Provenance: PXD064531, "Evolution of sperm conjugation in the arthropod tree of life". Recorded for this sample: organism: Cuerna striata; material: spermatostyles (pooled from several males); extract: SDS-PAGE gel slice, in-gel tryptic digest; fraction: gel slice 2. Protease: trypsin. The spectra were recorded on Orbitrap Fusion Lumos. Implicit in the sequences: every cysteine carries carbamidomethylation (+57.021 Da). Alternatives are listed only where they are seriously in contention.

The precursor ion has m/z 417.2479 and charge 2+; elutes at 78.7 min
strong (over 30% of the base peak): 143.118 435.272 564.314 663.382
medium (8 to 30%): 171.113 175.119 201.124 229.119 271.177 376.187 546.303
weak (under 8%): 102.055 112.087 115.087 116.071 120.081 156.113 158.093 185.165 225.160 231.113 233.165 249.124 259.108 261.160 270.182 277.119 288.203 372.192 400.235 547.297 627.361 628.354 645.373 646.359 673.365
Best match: GLVEFLR [99%]
Formula: C39H64N10O10
Monoisotopic mass: 832.4807 Da
Mass error: +0.7 ppm
Explained intensity: 95%
Backbone bonds with an ion: 5 of 6
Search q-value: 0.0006
Observed mass: 832.481 Da
Stretches of unproven order: G1-L2
Fragment annotation:
663.382 → y5
564.314 → y4
143.118 → a2
435.272 → y3
175.119 → y1
171.113 → b2
229.119 → VE internal
271.177 → y2-NH3
546.303 → y4-H2O
201.124 → VE-CO internal
376.187 → VEF internal
288.203 → y2
277.119 → EF internal
233.165 → FL-CO internal
158.093 → y1-NH3
261.160 → FL internal
249.124 → EF-CO internal
120.081 → Imm-F
646.359 → y5-NH3
270.182 → b3
259.108 → EF-H2O internal
645.373 → y5-H2O
112.087 → Imm-R-NH3
102.055 → Imm-E